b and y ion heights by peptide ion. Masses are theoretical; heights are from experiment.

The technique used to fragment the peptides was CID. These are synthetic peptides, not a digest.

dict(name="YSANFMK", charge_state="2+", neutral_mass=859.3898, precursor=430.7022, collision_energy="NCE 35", mzs=[147.113, 251.103, 278.153, 425.222, 539.265, 610.302, 697.334, 714.292], intensities=[4, 36, 4, 3, 9, 100, 46, 3], ann=["y1", "b2", "y2", "y3", "y4", "y5", "y6", "b6"])

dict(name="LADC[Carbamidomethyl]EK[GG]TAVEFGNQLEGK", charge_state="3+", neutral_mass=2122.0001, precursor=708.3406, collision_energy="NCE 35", mzs=[204.134, 300.155, 333.177, 373.196, 416.187, 446.261, 460.186, 466.711, 502.229, 511.251, 551.763, 560.785, 574.320, 589.229, 596.304, 616.285, 646.828, 688.362, 689.819, 718.330, 745.384, 767.897, 775.351, 831.367, 832.418, 839.380, 892.452, 895.923, 912.433, 932.414, 960.444, 969.947, 988.955, 1003.451, 1005.465, 1021.495, 1102.520, 1120.563, 1191.600, 1231.562, 1378.631], intensities=[6, 5, 16, 2, 1, 34, 3, 2, 15, 8, 30, 10, 8, 13, 5, 49, 12, 32, 46, 8, 100, 9, 5, 19, 11, 16, 77, 18, 8, 10, 29, 41, 7, 23, 12, 47, 18, 12, 2, 12, 2], ann=["y2", "b3", "y3", "y7²⁺", "b6²⁺", "y4", "b4", "b7²⁺", "b8²⁺", "y9²⁺", "b9²⁺", "y10²⁺", "y5", "b5", "y11²⁺", "b10²⁺", "y12²⁺", "y6", "b11²⁺", "b12²⁺", "y7", "y13²⁺", "b13²⁺", "b6", "y14²⁺", "b14²⁺", "y8", "b15²⁺", "y15²⁺", "b7", "b16²⁺", "y16²⁺", "b17²⁺", "b8", "y17²⁺", "y9", "b9", "y10", "y11", "b10", "b11"])

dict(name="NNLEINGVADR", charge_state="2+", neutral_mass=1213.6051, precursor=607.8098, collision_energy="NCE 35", mzs=[175.119, 229.093, 290.146, 342.177, 361.183, 437.225, 460.251, 471.220, 493.767, 517.273, 550.788, 584.304, 631.316, 698.347, 744.400, 755.368, 854.437, 873.442, 925.474, 986.527, 1040.501], intensities=[2, 25, 9, 48, 42, 3, 6, 46, 6, 36, 8, 31, 77, 15, 82, 2, 16, 100, 6, 51, 4], ann=["y1", "b2", "y2", "b3", "y3", "y8²⁺", "y4", "b4", "y9²⁺", "y5", "y10²⁺", "b5", "y6", "b6", "y7", "b7", "b8", "y8", "b9", "y9", "b10"])

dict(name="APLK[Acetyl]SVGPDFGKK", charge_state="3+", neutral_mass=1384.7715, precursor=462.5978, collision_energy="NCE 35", mzs=[147.113, 169.097, 240.152, 270.163, 282.181, 332.229, 346.192, 348.208, 374.703, 424.237, 452.287, 479.298, 539.319, 552.806, 594.325, 609.348, 620.340, 638.387, 657.874, 691.377, 695.409, 748.399, 907.488, 934.499], intensities=[4, 5, 14, 11, 4, 11, 46, 4, 52, 5, 14, 18, 14, 25, 16, 100, 9, 16, 46, 20, 18, 20, 11, 2], ann=["y1", "b2", "y4²⁺", "b5²⁺", "b3", "y3", "y6²⁺", "b7²⁺", "y7²⁺", "y8²⁺", "b4", "y4", "b5", "y10²⁺", "y5", "y11²⁺", "b12²⁺", "b6", "y12²⁺", "y6", "b7", "y7", "b9", "y9"])

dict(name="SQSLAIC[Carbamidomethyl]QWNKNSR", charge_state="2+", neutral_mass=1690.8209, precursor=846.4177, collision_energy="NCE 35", mzs=[262.151, 303.130, 376.194, 416.214, 487.251, 504.289, 546.754, 600.335, 603.296, 618.332, 638.814, 695.356, 738.872, 759.362, 760.366, 802.902, 804.411, 888.424, 932.470, 1074.504, 1092.500, 1188.547, 1205.584, 1276.621, 1316.642, 1389.706, 1430.685, 1476.738, 1517.717], intensities=[2, 2, 11, 2, 11, 13, 6, 6, 6, 25, 16, 15, 47, 1, 2, 4, 33, 1, 21, 5, 100, 10, 46, 34, 2, 5, 3, 6, 3], ann=["y2", "b3", "y3", "b4", "b5", "y4", "y8²⁺", "b6", "y9²⁺", "y5", "y10²⁺", "y11²⁺", "y12²⁺", "b13²⁺", "b7", "y13²⁺", "y6", "b8", "y7", "b9", "y8", "b10", "y9", "y10", "b11", "y11", "b12", "y12", "b13"])

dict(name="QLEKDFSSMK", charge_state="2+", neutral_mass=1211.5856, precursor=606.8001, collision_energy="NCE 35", mzs=[242.150, 278.153, 365.185, 371.193, 452.217, 468.227, 486.229, 499.287, 533.747, 542.771, 599.286, 614.314, 714.313, 761.383, 848.415, 935.447, 1066.487, 1084.534], intensities=[3, 4, 6, 2, 12, 2, 2, 6, 34, 10, 67, 14, 25, 5, 4, 9, 35, 100], ann=["b2", "y2", "y3", "b3", "y4", "b8²⁺", "y8²⁺", "b4", "b9²⁺", "y9²⁺", "y5", "b5", "y6", "b6", "b7", "b8", "b9", "y9"])

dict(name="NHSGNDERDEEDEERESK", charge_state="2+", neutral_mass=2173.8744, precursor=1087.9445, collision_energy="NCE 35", mzs=[510.206, 519.289, 625.232, 642.248, 648.331, 754.275, 775.832, 777.374, 890.367, 892.401, 910.376, 918.878, 962.394, 971.376, 1014.892, 1021.443, 1025.403, 1030.923, 1150.486, 1154.446, 1265.513, 1283.488, 1398.515, 1421.614, 1527.558, 1550.656, 1656.600], intensities=[3, 5, 51, 2, 11, 12, 8, 100, 2, 36, 17, 10, 23, 11, 45, 20, 46, 8, 40, 7, 6, 20, 98, 14, 17, 23, 8], ann=["b5", "y4", "b6", "b11²⁺", "y5", "b7", "y12²⁺", "y6", "y14²⁺", "y7", "b8", "y15²⁺", "y16²⁺", "b16²⁺", "b17²⁺", "y8", "b9", "y17²⁺", "y9", "b10", "y10", "b11", "b12", "y11", "b13", "y12", "b14"])

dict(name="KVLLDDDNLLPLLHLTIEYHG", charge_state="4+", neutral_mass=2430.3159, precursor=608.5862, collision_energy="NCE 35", mzs=[431.571, 454.339, 457.235, 469.266, 505.204, 513.777, 541.785, 544.975, 569.366, 570.319, 571.670, 583.317, 646.854, 697.697, 703.396, 759.938, 799.420, 800.459, 857.001, 913.463, 1026.547, 1028.588, 1139.631], intensities=[11, 2, 1, 5, 3, 11, 3, 1, 2, 25, 9, 4, 100, 1, 19, 3, 1, 1, 1, 3, 8, 2, 1], ann=["y11³⁺", "b4", "b8²⁺", "y12³⁺", "y4", "b9²⁺", "y9²⁺", "y14³⁺", "b5", "b10²⁺", "b15³⁺", "y15³⁺", "y11²⁺", "y18³⁺", "y12²⁺", "y13²⁺", "b7", "b14²⁺", "b15²⁺", "b8", "b9", "b18²⁺", "b10"])

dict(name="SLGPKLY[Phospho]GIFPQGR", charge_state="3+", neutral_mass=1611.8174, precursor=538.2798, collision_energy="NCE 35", mzs=[201.123, 229.130, 232.140, 302.664, 360.199, 448.717, 457.252, 505.260, 565.773, 578.794, 604.320, 627.320, 706.858, 896.428, 1009.512, 1156.580], intensities=[1, 24, 2, 30, 6, 3, 100, 17, 1, 40, 26, 2, 6, 8, 27, 6], ann=["b2", "y4²⁺", "y2", "y5²⁺", "y3", "b8²⁺", "y4", "b9²⁺", "y9²⁺", "b10²⁺", "y5", "b11²⁺", "y12²⁺", "b8", "b9", "b10"])

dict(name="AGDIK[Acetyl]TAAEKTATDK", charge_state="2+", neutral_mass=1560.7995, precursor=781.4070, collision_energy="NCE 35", mzs=[244.093, 262.140, 357.177, 363.187, 396.709, 432.227, 434.225, 450.227, 467.746, 518.269, 527.282, 535.272, 564.798, 600.317, 603.322, 628.330, 650.841, 659.864, 663.367, 699.367, 708.354, 717.378, 745.888, 770.404, 792.410, 863.447, 899.447, 934.484, 1027.542, 1035.532, 1128.589, 1199.627, 1205.637, 1300.674, 1318.721, 1415.701, 1433.748], intensities=[11, 6, 4, 7, 1, 1, 11, 1, 1, 3, 14, 23, 2, 3, 30, 8, 15, 48, 31, 10, 12, 20, 12, 7, 15, 37, 17, 55, 5, 100, 10, 9, 44, 10, 2, 27, 5], ann=["b3", "y2", "b4", "y3", "y7²⁺", "y8²⁺", "y4", "b9²⁺", "y9²⁺", "y10²⁺", "b5", "y5", "b11²⁺", "b12²⁺", "y11²⁺", "b6", "b13²⁺", "y12²⁺", "y6", "b7", "b14²⁺", "y13²⁺", "y14²⁺", "b8", "y7", "y8", "b9", "y9", "b10", "y10", "b11", "b12", "y11", "b13", "y12", "b14", "y13"])

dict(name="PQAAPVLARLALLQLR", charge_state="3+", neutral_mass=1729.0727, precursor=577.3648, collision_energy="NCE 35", mzs=[226.119, 297.156, 368.193, 681.951, 717.469, 752.988, 817.017], intensities=[7, 4, 3, 33, 19, 100, 20], ann=["b2", "b3", "b4", "y12²⁺", "y13²⁺", "y14²⁺", "y15²⁺"])

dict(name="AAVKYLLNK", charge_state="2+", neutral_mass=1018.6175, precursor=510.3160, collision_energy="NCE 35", mzs=[147.113, 242.150, 244.166, 261.156, 370.245, 374.240, 389.745, 439.279, 474.797, 487.324, 533.308, 646.392, 650.387, 759.476, 778.482, 873.519, 877.551], intensities=[2, 7, 6, 18, 5, 15, 20, 69, 23, 19, 8, 22, 100, 36, 52, 14, 17], ann=["y1", "b3", "y4²⁺", "y2", "b4", "y3", "y6²⁺", "y7²⁺", "y8²⁺", "y4", "b5", "b6", "y5", "b7", "y6", "b8", "y7"])